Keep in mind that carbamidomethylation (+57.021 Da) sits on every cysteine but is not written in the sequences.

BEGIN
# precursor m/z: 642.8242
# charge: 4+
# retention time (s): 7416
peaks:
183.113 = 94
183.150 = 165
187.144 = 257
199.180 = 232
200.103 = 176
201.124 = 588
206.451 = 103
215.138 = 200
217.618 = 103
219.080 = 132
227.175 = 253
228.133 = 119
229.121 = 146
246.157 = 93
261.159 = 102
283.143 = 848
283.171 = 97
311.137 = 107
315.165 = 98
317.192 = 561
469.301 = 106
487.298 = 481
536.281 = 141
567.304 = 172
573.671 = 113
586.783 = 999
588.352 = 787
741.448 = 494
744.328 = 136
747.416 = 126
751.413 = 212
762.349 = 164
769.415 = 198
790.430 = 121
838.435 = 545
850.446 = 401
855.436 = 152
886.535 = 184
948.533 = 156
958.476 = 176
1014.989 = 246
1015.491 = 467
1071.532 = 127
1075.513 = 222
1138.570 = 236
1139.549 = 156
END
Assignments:
| m/z | ion |
|---|---|
| 183.113 | b2-18 |
| 201.124 | b2 |
| 246.157 | y2 |
| 315.165 | int TAAA |
| 317.192 | y3 |
| 487.298 | y5 |
| 588.352 | y6 |
| 744.328 | b8-18 |
| 751.413 | y7 |
| 762.349 | b8 |
| 838.435 | y8 |
| 1071.532 | b11-18 |
| 1138.570 | y11 |
Proposed peptide: TVGSSMAQLLTAAAQGNESYTGIAAR (confidence 90%)
Chemical formula: C107H178N32O39S
Share of listed intensity explained: 35%
Bond coverage: 9 of 25

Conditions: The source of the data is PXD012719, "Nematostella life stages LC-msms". The sample is from Nematostella vectensis. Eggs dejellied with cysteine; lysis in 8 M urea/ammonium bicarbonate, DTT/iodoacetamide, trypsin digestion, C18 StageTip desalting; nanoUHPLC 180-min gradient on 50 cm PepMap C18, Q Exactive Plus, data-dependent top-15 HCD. Enzyme: trypsin. Fragmented by HCD.